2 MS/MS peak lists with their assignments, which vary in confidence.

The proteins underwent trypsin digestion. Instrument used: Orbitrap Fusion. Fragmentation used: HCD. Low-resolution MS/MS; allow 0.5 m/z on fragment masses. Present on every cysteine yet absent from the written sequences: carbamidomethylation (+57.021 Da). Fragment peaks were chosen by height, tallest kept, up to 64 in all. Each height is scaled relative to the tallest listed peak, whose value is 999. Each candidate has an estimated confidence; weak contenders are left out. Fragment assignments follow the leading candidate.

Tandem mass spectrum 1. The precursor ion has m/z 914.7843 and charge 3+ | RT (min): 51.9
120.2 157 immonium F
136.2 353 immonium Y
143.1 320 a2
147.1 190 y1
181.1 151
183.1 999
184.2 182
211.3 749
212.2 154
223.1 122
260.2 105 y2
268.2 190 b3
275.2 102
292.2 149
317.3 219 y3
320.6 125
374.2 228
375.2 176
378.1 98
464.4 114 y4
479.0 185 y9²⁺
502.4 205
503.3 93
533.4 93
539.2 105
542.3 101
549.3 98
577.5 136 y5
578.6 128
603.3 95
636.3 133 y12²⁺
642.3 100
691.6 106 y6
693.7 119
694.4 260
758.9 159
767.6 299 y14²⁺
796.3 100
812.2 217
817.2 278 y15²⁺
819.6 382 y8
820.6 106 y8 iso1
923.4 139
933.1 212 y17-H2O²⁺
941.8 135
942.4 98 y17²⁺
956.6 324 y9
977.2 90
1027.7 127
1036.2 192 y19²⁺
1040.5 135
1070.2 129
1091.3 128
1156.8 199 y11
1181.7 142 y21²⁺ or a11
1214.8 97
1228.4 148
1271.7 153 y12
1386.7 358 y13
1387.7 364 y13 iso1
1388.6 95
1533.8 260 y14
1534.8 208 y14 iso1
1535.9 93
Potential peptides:
- AVPIYQTSSYVFN[Deamidated]DAEHGANLFGLK (confident)
Precursor error: -1.0 ppm; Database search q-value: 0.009

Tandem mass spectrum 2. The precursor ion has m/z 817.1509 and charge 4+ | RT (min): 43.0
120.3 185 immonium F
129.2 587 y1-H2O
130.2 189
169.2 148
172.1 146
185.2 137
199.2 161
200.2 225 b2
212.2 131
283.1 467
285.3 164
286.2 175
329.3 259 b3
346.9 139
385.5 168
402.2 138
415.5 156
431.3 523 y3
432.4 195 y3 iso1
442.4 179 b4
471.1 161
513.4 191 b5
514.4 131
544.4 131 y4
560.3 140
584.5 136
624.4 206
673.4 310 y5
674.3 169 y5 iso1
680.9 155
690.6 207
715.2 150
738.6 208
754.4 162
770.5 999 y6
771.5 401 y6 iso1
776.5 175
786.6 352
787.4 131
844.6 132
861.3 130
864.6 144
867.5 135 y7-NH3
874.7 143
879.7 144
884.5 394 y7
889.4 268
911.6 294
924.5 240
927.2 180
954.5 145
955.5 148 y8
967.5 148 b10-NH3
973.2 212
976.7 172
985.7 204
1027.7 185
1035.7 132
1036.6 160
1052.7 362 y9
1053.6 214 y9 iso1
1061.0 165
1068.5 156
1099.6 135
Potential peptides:
- AKEIADSDPGKYFMPGQFDNPANPEIHFK via the M+2 peak (leaning)
- AKEIADSDPGKYFMPGQFDN[Deamidated]PANPEIHFK via the M+1 peak (doubtful)
The 1 Da shift has two readings: isotope or deamidation.